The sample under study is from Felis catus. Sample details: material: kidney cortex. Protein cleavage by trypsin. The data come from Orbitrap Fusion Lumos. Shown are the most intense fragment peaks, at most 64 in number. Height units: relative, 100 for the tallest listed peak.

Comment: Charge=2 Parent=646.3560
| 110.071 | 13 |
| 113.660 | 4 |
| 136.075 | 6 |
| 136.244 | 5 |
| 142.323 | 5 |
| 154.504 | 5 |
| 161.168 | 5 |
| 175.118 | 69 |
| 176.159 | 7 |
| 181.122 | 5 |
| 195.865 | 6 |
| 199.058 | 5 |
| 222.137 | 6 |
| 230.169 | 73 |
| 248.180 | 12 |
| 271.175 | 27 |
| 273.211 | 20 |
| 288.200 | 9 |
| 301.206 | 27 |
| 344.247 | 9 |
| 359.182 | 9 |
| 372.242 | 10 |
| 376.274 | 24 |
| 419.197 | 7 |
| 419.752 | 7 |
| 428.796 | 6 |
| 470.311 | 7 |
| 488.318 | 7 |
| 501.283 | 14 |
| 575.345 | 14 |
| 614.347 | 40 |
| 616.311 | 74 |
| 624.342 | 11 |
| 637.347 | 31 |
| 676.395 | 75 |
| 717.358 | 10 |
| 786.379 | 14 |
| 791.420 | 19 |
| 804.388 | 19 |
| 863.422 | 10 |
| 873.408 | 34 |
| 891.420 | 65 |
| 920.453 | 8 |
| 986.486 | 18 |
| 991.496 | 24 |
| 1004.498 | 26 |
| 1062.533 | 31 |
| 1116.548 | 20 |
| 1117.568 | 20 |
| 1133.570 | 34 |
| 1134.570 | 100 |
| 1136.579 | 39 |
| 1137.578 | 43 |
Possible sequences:
#1 (+229.16)-AAEDTSSILR (99%)
Modified residues: a TMT 6/10/11-plex tag on the N-terminus; Monoisotopic mass: 1290.6982 Da; Mass error: -0.6 ppm; Backbone bonds with an ion: 9 of 9; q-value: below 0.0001; Protein: Propionyl-CoA carboxylase alpha chain, mitochondrial (PCCA, A0ABI7WMW2); Order not fixed by the main ion series: none
Interpreted peaks:
* 175.118 = y_1
* 230.169 = cleaved tag
* 271.175 = y_2-NH3
* 273.211 = a_1
* 288.200 = y_2
* 301.206 = b_1
* 344.247 = a_2
* 372.242 = b_2
* 470.311 = y_4-H2O
* 488.318 = y_4
* 501.283 = b_3
* 575.345 = y_5
* 616.311 = b_4
* 637.347 = prec-H2O++
* 676.395 = y_6
* 717.358 = b_5
* 786.379 = b_6-H2O
* 791.420 = y_7
* 804.388 = b_6
* 863.422 = a_7
* 873.408 = b_7-H2O
* 891.420 = b_7
* 920.453 = y_8
* 986.486 = b_8-H2O
* 991.496 = y_9
* 1004.498 = b_8